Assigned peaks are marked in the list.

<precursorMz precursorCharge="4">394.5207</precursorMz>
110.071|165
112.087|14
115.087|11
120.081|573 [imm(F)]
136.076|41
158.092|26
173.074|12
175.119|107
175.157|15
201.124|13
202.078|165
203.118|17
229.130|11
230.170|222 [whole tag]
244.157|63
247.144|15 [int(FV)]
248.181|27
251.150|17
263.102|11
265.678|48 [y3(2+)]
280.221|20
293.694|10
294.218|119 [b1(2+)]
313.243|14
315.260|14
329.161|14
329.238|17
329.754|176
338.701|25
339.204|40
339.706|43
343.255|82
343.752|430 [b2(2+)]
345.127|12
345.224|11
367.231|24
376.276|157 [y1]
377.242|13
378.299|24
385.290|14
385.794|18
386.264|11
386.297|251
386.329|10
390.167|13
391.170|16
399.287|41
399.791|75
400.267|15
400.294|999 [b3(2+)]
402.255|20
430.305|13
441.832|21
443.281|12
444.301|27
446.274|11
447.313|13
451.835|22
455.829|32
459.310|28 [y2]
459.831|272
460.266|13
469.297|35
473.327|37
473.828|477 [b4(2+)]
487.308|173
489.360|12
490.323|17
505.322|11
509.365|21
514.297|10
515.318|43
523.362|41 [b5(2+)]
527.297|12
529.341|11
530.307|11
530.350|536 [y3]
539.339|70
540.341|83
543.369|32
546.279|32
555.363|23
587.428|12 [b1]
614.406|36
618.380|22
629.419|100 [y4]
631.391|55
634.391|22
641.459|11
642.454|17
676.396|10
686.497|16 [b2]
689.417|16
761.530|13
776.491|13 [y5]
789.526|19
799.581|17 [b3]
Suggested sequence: [TMT6plex]-K[TMT6plex]VLFVAT[Dehydrated]K[TMT6plex]
Confidence: highly likely
Other contenders: none close
Modified residues: a TMT 6/10/11-plex tag on the N-terminus, a TMT 6/10/11-plex tag on K1, dehydration on T7 and a TMT 6/10/11-plex tag on K8 | Calculated monoisotopic mass: 1574.0528 Da | Precursor error: +0.6 ppm | Share of listed intensity explained: 56% | Bonds covered: 7 of 7 | Measured neutral mass: 1574.054 Da

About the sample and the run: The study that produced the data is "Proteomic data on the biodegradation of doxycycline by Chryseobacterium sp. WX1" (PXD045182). The sample under study is from Chryseobacterium sp. P567. Experimental condition: strain: WX1; material: cells; time: 24 h; medium: doxycycline degradation medium. Cleaved with trypsin. Instrument = Orbitrap Exploris 480; fragmentation = HCD.